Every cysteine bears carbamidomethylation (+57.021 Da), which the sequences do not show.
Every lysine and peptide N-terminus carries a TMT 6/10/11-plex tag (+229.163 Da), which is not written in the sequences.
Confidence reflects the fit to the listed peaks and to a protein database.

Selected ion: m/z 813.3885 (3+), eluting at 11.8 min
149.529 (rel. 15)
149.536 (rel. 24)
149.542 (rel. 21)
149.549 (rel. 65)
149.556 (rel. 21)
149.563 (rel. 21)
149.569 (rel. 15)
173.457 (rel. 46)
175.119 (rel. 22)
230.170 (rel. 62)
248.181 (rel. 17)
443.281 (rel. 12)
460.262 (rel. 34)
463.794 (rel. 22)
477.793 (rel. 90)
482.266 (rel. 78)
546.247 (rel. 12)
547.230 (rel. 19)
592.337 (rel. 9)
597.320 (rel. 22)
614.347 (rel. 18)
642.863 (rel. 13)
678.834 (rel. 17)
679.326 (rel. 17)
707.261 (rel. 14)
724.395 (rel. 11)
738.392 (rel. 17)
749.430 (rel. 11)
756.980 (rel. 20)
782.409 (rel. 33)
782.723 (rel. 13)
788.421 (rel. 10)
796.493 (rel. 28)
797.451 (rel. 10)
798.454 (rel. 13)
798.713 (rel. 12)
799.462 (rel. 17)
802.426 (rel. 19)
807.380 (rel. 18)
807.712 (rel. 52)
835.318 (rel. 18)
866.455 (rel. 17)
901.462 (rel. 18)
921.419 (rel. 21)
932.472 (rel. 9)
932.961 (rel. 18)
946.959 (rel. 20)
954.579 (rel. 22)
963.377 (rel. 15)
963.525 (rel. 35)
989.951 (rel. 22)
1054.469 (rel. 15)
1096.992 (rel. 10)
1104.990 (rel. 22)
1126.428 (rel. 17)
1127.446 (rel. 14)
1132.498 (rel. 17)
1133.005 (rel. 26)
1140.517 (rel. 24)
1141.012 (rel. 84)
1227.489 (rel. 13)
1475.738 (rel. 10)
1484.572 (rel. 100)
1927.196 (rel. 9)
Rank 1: TEHKPCTYQQCPCN[Deamidated]R
Reliability: 95%
Competing matches: none
Modifications: deamidation on N14
Precursor error: +3.9 ppm
Intensity explained: 39%
Cleavages seen: 10 of 14
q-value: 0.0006
Source protein: Protein MENT (MENT, Q9BUN1)
Protein's organism: Homo sapiens
Precursor neutral mass: 2437.144 Da
Fragment annotation: 175.119 [y1] | 230.170 [whole tag] | 460.262 [b2] | 477.793 [b4++] | 547.230 [y4] | 597.320 [b3] | 707.261 [y5] | 738.392 [b8++] | 802.426 [b9++] | 807.380 [precursor-H2O+++] | 807.712 [precursor-NH3+++] | 835.318 [y6] | 866.455 [b10++] | 921.419 [y12++] | 954.579 [b4] | 963.377 [y7] | 989.951 [y13++] | 1054.469 [y14++] | 1227.489 [y9] | 1484.572 [y11]

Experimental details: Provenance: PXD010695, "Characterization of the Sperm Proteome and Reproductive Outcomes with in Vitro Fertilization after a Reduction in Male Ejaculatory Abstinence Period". Species of origin: Homo sapiens. Sample details: material: sperm from semen; clinical group: normal. Protease for the digest: trypsin. The fragmentation method was HCD, and the measurements were made on Orbitrap Fusion.